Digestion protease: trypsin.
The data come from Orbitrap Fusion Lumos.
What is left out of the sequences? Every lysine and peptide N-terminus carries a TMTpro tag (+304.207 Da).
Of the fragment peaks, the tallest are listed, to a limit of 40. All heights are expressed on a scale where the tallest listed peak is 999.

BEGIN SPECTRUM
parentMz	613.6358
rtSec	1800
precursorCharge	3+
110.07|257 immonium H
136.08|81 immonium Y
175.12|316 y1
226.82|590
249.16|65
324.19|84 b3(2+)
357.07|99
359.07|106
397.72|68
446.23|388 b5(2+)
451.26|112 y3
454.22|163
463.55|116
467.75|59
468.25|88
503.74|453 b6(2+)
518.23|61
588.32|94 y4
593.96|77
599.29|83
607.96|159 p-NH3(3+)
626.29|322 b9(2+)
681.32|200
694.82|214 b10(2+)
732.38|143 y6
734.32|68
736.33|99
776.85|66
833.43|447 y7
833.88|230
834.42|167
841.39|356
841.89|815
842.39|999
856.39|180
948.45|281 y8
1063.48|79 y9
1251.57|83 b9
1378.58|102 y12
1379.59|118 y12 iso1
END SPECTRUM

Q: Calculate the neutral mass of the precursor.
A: Evaluating 3 × (m/z − 1.00728) gives 1837.886 Da.

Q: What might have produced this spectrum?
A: RGEEDDTSGHYLR (confidence 0.99)